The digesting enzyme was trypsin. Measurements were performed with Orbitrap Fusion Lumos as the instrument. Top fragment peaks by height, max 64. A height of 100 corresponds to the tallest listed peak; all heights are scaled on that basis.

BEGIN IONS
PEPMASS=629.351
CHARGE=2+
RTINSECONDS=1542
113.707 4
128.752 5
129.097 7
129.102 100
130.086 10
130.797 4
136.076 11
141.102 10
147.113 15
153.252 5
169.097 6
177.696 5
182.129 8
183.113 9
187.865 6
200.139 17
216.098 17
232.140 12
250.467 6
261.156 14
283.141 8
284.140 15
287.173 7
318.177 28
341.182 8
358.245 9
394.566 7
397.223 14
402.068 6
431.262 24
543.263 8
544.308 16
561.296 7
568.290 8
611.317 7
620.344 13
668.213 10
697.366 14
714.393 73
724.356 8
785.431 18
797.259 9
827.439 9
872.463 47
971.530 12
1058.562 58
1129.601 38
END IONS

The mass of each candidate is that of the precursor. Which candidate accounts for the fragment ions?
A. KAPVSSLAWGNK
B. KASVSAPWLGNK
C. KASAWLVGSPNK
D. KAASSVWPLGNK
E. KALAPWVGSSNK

Choose B, KASVSAPWLGNK.

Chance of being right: 99%
Peaks accounted for:
y1-H2O+ 129.102
y1-NH3+ 130.086
int. AP-CO 141.102
y1+ 147.113
int. AP 169.097
b2-H2O+ 182.129
b2-NH3+ 183.113
b2+ 200.139
y2+ 261.156
int. PW 284.140
b3+ 287.173
y3+ 318.177
int. PWL 397.223
y4+ 431.262
b6+ 544.308
int. PWLGN 568.290
prec-H2O++ 620.344
y6-NH3+ 697.366
y6+ 714.393
y7+ 785.431
b8+ 827.439
y8+ 872.463
y9+ 971.530
y10+ 1058.562
y11+ 1129.601